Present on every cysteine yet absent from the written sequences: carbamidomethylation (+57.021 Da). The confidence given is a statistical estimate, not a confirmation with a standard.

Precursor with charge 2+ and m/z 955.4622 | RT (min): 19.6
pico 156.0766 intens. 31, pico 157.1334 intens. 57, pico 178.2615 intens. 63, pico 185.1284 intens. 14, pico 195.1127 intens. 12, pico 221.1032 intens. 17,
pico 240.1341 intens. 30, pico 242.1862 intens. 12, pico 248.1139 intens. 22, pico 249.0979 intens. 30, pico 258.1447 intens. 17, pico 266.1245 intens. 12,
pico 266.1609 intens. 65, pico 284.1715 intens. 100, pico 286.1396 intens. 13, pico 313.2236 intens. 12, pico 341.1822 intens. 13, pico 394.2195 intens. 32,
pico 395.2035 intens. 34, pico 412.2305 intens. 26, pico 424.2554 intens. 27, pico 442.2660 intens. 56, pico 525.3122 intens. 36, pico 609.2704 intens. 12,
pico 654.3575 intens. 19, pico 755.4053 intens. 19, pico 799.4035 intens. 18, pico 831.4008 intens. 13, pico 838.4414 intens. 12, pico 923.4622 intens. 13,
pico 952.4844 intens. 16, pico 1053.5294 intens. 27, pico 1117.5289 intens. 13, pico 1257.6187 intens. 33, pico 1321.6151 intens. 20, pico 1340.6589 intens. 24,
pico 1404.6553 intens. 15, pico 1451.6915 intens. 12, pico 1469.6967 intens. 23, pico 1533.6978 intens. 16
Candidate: AIKEM(ox)GFTNM(ox)TEIQHK (almost certain)
PTMs: oxidation on M5 and oxidation on M10
Error: +1.3 ppm
Matched intensity: 71%
Organism: Homo sapiens
Residues the ladder does not order: A1-I2, G6-F7, T8-M10, H15-K16
Labelled peaks: 157.13 a_2, 185.13 b_2, 240.13 int KE-18, 242.19 int IK, 258.14 int KE, 266.12 int QH, 266.16 y_2-18, 284.17 y_2, 313.22 b_3, 394.22 y_3-18, 395.20 y_3-17, 412.23 y_3, 424.26 b_4-18, 442.27 b_4, 525.31 y_4, 654.36 y_5, 755.41 y_6, 838.44 y_7-64, 923.46 p-64^2+, 952.48 y_8-64, 1053.53 y_9-64, 1117.53 y_9, 1257.62 y_11-64, 1321.62 y_11, 1404.66 y_12-64, 1533.70 y_13-64

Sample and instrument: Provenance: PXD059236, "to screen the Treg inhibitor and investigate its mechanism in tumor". Derived from Homo sapiens. 293T-RUNX1-Clu-Myc cells pretreated with MG132 (5 µM, 1 h), then Lac for 6 h; anti-RUNX1 or IgG immunoprecipitation, SDS-PAGE with silver staining, gel strips cut into 2 mm slices, in-gel digestion; Orbitrap Fusion Lumos LC-MS/MS. Sample conditions: strain: HEK293T expressing RUNX1-Clu-Myc; genotype: overexpression of RUNX1-Clu-Myc; treatment: MG132 then Lanatoside C; dose: MG132 5 µM; time: MG132 1 h, then Lanatoside C 6 h. For digestion, trypsin was used. Acquired on Orbitrap Fusion Lumos with HCD.